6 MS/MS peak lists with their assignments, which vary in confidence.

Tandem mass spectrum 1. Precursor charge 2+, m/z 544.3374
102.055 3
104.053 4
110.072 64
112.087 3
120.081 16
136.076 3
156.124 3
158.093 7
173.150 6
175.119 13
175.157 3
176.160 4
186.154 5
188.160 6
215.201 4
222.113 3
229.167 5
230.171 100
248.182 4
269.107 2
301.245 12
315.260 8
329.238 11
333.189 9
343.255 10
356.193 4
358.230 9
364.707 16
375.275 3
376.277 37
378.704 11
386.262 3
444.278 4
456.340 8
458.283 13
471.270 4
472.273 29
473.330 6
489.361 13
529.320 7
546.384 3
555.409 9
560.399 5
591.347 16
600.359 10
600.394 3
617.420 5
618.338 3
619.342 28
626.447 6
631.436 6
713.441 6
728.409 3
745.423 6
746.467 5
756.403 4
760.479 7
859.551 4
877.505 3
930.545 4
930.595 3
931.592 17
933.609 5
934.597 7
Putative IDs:
1) (tmt)-ILVAEGTR, probability 60%
Measured neutral mass: 1086.660 Da
Peak assignments:
  102.055 imm(E)
  112.087 imm(R-17)
  158.093 y(1)-17
  175.119 y(1)
  230.171 intact tag
  315.260 a(1)
  333.189 y(3)
  343.255 b(1)
  456.340 b(2)
  555.409 b(3)
  626.447 b(4)
  745.423 y(7)

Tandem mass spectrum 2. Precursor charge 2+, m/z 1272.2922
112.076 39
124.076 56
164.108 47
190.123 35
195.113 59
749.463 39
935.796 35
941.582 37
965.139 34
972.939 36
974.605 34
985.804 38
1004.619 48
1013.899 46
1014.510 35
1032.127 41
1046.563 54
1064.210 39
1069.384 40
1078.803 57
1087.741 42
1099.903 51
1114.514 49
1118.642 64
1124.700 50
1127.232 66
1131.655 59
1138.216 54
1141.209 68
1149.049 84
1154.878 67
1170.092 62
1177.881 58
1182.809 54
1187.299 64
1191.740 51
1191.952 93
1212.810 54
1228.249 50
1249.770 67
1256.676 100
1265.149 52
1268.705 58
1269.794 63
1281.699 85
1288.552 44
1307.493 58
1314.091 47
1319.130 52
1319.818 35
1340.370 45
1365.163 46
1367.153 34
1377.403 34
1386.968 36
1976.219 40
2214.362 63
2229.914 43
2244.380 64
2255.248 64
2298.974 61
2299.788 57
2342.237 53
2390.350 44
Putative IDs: unassigned
Measured neutral mass: 2542.570 Da

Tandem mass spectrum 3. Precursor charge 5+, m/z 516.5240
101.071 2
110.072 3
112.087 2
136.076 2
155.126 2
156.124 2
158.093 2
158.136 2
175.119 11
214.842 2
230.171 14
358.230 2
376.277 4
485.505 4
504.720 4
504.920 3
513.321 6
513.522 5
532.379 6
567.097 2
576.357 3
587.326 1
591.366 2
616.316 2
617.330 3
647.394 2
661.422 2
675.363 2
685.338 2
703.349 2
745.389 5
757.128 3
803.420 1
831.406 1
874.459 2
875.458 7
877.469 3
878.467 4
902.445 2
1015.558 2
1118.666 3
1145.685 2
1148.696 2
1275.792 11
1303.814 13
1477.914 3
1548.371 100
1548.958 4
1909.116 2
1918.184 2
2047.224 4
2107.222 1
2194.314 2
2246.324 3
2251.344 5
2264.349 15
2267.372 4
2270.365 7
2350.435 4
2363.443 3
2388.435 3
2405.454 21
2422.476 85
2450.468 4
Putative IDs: unknown
Measured neutral mass: 2577.584 Da

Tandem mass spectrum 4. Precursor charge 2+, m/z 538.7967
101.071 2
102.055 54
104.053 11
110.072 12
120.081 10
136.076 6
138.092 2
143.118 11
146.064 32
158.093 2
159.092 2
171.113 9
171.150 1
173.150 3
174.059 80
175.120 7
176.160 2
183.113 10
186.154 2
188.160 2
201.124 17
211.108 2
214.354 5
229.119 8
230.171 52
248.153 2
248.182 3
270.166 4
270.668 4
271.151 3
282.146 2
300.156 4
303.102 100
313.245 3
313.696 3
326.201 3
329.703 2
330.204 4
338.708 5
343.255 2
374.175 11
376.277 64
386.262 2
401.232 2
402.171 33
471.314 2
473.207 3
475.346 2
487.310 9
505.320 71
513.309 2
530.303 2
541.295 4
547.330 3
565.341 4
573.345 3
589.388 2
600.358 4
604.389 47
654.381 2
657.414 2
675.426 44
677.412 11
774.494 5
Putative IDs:
1) (ac)-MEVAVEK(tmt), probability 85%
Modified residues: acetylation on the N-terminus and a TMT 6/10/11-plex tag on K7
Measured neutral mass: 1075.579 Da
Peak assignments:
  102.055 imm(E)
  104.053 imm(M)
  143.118 int(VA-28)
  146.064 a(1)
  171.113 int(VA)
  174.059 b(1)
  201.124 int(EV-28)
  211.108 int(EV-18)
  229.119 int(EV)
  230.171 intact tag
  282.146 int(EVA-18)
  300.156 int(EVA)
  303.102 b(2)
  329.703 y(4)-17(2+)
  374.175 a(3)
  376.277 y(1)
  402.171 b(3)
  473.207 b(4)
  487.310 y(2)-18
  505.320 y(2)
  604.389 y(3)
  657.414 y(4)-18
  675.426 y(4)
  774.494 y(5)

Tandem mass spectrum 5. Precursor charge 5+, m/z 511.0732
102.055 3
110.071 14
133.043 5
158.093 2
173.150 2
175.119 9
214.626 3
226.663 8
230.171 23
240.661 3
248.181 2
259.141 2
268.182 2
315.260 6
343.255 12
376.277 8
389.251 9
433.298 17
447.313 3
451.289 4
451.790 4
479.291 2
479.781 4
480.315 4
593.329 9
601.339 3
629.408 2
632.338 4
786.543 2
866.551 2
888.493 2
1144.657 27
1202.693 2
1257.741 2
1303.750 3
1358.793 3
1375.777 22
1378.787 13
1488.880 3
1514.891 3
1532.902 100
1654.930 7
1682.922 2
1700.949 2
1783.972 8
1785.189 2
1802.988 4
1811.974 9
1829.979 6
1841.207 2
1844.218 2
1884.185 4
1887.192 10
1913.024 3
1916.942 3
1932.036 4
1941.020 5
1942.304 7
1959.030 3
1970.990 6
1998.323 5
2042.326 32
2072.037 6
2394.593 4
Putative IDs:
1) (tmt)-IHTGEK(tmt)PYRC(cam)EEC(cam)GK(tmt), probability 35%
2) (tmt)-IHTGERPYK(tmt)C(cam)EEC(cam)GK(tmt), probability 25%
3) (tmt)-IHTGERPYEC(cam)K(tmt)EC(cam)GK(tmt), probability 10%
4) (tmt)-IHTGK(tmt)RPYEC(cam)EEC(cam)GK(tmt), probability 10%
Measured neutral mass: 2550.330 Da
Peak assignments for the leading candidate:
  102.055 imm(E)
  110.071 imm(H)
  133.043 imm(C(cam))
  230.171 intact tag
  240.661 b(2)(2+)
  315.260 a(1)
  343.255 b(1)
  376.277 y(1)
  433.298 y(2)
  480.315 b(2)
  593.329 y(3)
  1682.922 b(10)-18
  1700.949 b(10)
  1811.974 b(11)-18
  1829.979 b(11)
  1941.020 b(12)-18
  1959.030 b(12)
  1970.990 y(12)
  2072.037 y(13)

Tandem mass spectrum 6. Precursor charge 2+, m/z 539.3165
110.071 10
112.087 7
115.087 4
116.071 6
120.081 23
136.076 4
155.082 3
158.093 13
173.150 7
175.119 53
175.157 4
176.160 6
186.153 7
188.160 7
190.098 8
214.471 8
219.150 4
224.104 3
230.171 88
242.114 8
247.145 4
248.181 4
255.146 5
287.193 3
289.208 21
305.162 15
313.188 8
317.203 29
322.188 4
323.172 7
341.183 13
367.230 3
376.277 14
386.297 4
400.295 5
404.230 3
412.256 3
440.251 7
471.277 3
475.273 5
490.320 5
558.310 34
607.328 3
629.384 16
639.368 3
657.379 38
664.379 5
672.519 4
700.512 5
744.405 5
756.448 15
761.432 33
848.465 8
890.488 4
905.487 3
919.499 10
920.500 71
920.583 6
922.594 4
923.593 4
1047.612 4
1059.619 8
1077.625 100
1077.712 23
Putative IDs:
1) (tmt)-SPGSVVFR, probability 95%
Modified residues: a TMT 6/10/11-plex tag on the N-terminus
Measured neutral mass: 1076.618 Da
Peak assignments:
  112.087 imm(R-17)
  120.081 imm(F)
  158.093 y(1)-17
  175.119 y(1)
  224.104 int(PGS-18)
  230.171 intact tag
  242.114 int(PGS)
  289.208 a(1)
  305.162 y(2)-17
  317.203 b(1)
  322.188 y(2)
  341.183 int(PGSV)
  404.230 y(3)-17
  440.251 int(PGSVV)
  471.277 b(3)
  558.310 b(4)
  629.384 a(5)
  639.368 b(5)-18
  657.379 b(5)
  664.379 y(6)
  744.405 y(7)-17
  756.448 b(6)
  761.432 y(7)
  1077.625 precursor

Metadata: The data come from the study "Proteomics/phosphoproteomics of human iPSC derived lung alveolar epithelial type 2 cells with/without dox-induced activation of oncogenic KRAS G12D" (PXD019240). The sample analysed here came from Homo sapiens. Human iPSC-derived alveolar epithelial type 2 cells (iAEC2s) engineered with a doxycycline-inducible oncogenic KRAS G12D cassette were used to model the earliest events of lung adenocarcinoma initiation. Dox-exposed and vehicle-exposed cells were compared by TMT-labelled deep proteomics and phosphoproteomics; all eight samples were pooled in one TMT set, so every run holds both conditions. The sample was digested using trypsin. Acquisition instrument: Q Exactive HF-X. Charge deconvolution was applied to those fragments whose charge was readable.